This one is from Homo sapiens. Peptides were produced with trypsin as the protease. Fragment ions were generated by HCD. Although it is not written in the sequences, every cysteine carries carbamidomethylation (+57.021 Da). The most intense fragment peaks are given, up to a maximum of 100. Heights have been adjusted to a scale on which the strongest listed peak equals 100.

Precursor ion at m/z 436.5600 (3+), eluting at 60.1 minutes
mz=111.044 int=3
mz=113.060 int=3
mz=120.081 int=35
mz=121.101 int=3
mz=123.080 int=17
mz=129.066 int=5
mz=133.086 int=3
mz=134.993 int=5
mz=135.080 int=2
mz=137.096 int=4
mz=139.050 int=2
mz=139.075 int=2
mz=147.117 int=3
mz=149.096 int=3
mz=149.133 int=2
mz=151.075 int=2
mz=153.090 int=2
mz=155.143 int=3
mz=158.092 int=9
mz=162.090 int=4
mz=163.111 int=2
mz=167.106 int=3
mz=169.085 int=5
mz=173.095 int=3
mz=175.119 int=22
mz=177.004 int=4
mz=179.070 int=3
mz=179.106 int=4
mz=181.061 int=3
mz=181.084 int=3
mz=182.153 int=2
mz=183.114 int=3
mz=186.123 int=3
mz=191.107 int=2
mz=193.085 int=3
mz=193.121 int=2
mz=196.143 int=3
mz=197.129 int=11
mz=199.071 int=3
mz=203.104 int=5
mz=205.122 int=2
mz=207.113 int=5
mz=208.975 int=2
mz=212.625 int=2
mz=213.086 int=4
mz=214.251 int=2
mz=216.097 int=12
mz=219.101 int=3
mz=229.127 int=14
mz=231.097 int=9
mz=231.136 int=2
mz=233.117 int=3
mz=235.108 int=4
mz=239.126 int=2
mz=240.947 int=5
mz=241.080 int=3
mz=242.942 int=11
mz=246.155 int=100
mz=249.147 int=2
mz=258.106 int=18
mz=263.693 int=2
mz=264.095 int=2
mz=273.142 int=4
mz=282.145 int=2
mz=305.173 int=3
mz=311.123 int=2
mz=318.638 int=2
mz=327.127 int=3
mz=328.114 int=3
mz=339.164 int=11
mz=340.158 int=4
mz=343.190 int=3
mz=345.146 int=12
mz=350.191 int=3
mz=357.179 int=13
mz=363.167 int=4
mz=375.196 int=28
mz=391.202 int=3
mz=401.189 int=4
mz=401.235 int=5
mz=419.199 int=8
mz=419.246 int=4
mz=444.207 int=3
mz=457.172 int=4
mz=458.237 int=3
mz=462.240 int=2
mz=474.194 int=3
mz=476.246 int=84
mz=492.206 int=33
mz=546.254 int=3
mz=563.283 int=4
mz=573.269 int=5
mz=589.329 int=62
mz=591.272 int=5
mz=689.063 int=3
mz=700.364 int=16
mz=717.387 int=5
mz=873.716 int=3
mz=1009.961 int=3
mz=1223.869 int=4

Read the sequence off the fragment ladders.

Precursor at m/z 436.5600 and 3+, hence neutral mass 1306.658 Da.

Series: y; read from: C-terminus; start: water plus a proton (19.018):
y1 175.119: +156.101 = R
y2 246.155: +71.036 = A
y3 375.196: +129.041 = E
y4 476.246: +101.050 = T
y5 589.329: +113.083 = L/I
y6 717.387: +128.058 = Q
Difference between MH+ and the last y ion: 590.28 = residues not identified by this step

The b-ion series, read from the N-terminus, with a start of 1.007 (one proton):
b2 235.108: +234.101 = a gap that fits A + Y, or F + S, or H + P (order open)
b3 363.167: +128.059 = Q
b4 492.206: +129.039 = E
b5 591.272: +99.066 = V

Putting the steps together: [234.101 Da]QEVQLTEAR. This is not a full sequence. I and L are not distinguished.

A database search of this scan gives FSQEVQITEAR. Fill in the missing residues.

234.101 = FS (calculated 234.100)
The whole peptide comes to 1306.652 Da, against 1306.658 measured.

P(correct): 90%
Marked peaks: y1 = 175.119, y2 = 246.155, y3 = 375.196, y4 = 476.246, y5 = 589.329, y6 = 717.387, b2 = 235.108, b3 = 363.167, b4 = 492.206, b5 = 591.272, y1-NH3 = 158.092, y2-NH3 = 229.127, y4-H2O = 458.237, y6-NH3 = 700.364, y6-H2O++ = 350.191, b4-H2O = 474.194, b5-H2O = 573.269, a2 = 207.113, a5 = 563.283, internal-TE-H2O = 213.086, internal-SQ = 216.097, internal-TE = 231.097, internal-QE = 258.106, internal-SQEV = 444.207, imm(F) = 120.081